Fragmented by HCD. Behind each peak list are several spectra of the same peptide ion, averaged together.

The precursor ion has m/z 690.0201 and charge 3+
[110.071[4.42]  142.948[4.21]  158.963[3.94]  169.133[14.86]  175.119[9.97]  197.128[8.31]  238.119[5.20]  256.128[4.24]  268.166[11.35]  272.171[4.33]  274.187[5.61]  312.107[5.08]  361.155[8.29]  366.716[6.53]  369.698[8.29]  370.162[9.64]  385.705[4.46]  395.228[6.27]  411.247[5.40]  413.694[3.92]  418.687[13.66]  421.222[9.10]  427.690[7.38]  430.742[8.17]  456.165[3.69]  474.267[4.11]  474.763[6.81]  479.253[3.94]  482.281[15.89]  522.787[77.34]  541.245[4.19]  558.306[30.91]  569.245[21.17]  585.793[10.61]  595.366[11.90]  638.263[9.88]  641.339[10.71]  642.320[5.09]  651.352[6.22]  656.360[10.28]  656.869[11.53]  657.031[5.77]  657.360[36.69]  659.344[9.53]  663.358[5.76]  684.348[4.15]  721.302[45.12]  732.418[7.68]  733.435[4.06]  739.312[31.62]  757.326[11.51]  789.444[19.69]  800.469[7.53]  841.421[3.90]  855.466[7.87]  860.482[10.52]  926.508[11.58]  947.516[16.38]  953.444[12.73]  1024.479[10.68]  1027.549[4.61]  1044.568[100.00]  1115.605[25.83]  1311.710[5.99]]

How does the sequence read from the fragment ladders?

With a charge of 3+, the precursor at m/z 690.0201 amounts to 2067.038 Da as a neutral molecule.

y ions, from the C-terminus, starting at water plus a proton (19.018):
y1 175.119: +156.101 = R
y2 274.187: +99.068 = V
y3 411.247: +137.060 = H
y4 482.281: +71.034 = A
y5 595.366: +113.085 = L/I
y6 732.418: +137.052 = H
y7 789.444: +57.026 = G
y8 860.482: +71.038 = A
y9 947.516: +87.034 = S
y10 1044.568: +97.052 = P
y11 1115.605: +71.037 = A
Intact peptide (MH+) less the final y ion: 952.44 = a gap of unknown composition

From the N-terminus, the b series, with one proton (1.007) as its origin:
b1 312.107: +311.100 = S(+79.97) with the terminal +144.10
b3 456.165: +144.058 = a gap (could be G + S, in either order)
b4 569.245: +113.080 = L/I
b6 757.326: +188.081 = a gap (could be G + M, or S + T, in either order)
b8 953.444: +196.118 = a gap (could be P + V, in either order)
b9 1024.479: +71.035 = A

Reading, N- to C-terminus: (itraq4)-S(ph)[144.058 Da]L[188.081 Da][196.118 Da]APSAGHLAHVR (unresolved stretches are given as masses). L stands for leucine or isoleucine, which have the same mass.

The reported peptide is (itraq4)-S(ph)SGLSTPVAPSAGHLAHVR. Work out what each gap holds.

SG weighs 144.053, for the gap of 144.058.
ST weighs 188.080, for the gap of 188.081.
PV weighs 196.121, for the gap of 196.118.
Calculated mass 2067.038 Da; observed 2067.038 Da.

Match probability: 0.85
Could also be: (itraq4)-SS(ph)GLSTPVAPSAGHLAHVR, probability 0.10
Annotation for the leading candidate: {"110.071": "imm(H)", "169.133": "int PV-CO", "175.119": "y(1)", "197.128": "int PV", "238.119": "int APS-H2O", "256.128": "int APS", "268.166": "int PVA", "274.187": "y(2)", "312.107": "b(1)", "366.716": "y(6)^2+", "395.228": "y(7)^2+", "411.247": "y(3)", "430.742": "y(8)^2+", "456.165": "b(3)", "474.267": "y(9)^2+", "482.281": "y(4)", "522.787": "y(10)^2+", "541.245": "a(4)", "558.306": "y(11)^2+", "569.245": "b(4)", "595.366": "y(5)", "638.263": "b(5)-H2O", "656.360": "y(13)^2+", "656.869": "y(13)^2+ iso1", "657.360": "precursor-H3PO4^3+", "659.344": "b(6)-H3PO4", "684.348": "precursor-NH3^3+", "732.418": "y(6)", "739.312": "b(6)-H2O", "757.326": "b(6)", "789.444": "y(7)", "855.466": "b(8)-H3PO4", "860.482": "y(8)", "926.508": "b(9)-H3PO4", "947.516": "y(9)", "953.444": "b(8)", "1024.479": "b(9)", "1027.549": "y(10)-NH3", "1044.568": "y(10)", "1115.605": "y(11)"}